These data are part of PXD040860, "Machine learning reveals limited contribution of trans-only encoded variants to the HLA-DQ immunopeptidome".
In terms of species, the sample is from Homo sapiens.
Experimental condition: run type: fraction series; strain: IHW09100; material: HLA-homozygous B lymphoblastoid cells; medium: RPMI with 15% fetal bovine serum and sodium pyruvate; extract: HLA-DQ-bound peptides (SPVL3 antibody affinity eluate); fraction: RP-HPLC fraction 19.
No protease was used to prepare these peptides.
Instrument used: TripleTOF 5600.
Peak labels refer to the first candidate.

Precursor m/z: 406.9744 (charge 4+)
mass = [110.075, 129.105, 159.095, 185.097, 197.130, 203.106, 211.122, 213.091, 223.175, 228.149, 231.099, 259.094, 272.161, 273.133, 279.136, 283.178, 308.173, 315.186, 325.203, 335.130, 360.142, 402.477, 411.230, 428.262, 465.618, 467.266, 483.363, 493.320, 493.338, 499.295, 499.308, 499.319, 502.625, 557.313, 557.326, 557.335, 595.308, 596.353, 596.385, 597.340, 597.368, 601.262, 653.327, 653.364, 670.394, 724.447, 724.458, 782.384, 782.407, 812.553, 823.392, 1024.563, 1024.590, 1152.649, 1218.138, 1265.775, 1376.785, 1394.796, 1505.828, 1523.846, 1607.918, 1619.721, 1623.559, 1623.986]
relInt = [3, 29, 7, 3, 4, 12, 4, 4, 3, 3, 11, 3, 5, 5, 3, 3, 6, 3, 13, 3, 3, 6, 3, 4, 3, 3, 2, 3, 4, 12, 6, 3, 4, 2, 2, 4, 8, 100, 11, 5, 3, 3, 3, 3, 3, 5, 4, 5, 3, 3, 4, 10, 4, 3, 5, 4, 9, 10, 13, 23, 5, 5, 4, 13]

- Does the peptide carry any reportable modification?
  No, none to report.

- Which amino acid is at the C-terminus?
  G (glycine).

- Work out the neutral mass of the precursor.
  The expression (m/z − 1.00728) × 4 evaluates to 1623.868 Da.

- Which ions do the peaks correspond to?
  272.16  y3
428.26  y4
499.30  y5
596.35  y6
724.45  y7
1024.56  y9
1152.65  y10
1265.78  y11
1394.80  y12
1523.85  y13
231.10  b2
360.14  b3
411.23  y4-NH3
1376.79  y12-H2O
1505.83  y13-H2O
213.09  b2-H2O
203.11  a2
402.48  precursor-H2O⁴⁺
197.13  PV internal
228.15  AR internal
259.09  EE internal
315.19  WK internal
325.20  PAR internal
557.33  KNWK internal

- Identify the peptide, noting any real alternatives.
  TEELKNWKPARPVG (prob. 99%)